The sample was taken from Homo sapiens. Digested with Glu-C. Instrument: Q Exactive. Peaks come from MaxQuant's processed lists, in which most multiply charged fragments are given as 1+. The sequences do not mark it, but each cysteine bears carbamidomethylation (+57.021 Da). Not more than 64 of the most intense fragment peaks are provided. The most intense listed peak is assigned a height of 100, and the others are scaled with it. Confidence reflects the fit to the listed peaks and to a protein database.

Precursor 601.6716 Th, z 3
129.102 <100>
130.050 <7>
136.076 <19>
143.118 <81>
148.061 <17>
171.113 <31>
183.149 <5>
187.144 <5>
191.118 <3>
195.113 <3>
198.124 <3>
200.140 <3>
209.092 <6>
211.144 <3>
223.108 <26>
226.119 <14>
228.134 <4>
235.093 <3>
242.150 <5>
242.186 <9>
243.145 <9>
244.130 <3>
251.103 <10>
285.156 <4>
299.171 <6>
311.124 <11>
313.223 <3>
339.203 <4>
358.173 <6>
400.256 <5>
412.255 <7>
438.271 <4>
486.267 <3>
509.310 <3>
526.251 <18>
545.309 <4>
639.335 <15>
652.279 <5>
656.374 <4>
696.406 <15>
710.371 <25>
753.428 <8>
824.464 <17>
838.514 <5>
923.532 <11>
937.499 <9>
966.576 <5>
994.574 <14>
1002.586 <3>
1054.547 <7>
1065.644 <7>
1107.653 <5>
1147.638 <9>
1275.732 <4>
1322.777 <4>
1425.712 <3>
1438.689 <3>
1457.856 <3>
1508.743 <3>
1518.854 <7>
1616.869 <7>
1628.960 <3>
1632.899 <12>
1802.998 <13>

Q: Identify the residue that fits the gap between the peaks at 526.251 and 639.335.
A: Gap 113.084: leucine or isoleucine (L/I), residue mass 113.084.

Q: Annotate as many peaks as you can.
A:
148.06	y1 +E
311.12	y2 +Y
526.25	y4 +KS
639.34	y5 +L
710.37	y6 +A
937.50	y9 +GAV
1147.64	y11 +PL
1275.73	y12 +K
1518.85	y14 +KD
1632.90	y15 +N
171.11	b2 +AV
285.16	b3 +N
656.37	b6 +KDK
753.43	b7 +P
923.53	b9 +LG
994.57	b10 +A
130.05	y1-H2O
198.12	b4-H2O²⁺
143.12	a2
966.58	a10
1803.00	prec
183.15	internal PL-CO
211.14	internal PL
223.11	internal SY-CO
228.13	internal GAV
242.15	internal LGA
242.19	internal LK
243.15	internal NK
244.13	internal KD
251.10	internal SY
299.17	internal GAVA
313.22	internal ALK
339.20	internal PLGA
358.17	internal NKD
400.26	internal ALKS
438.27	internal PLGAV
486.27	internal NKDK
509.31	internal PLGAVA
136.08	Y immonium

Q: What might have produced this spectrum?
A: AVNKDKPLGAVALKSYE (prob. 99%)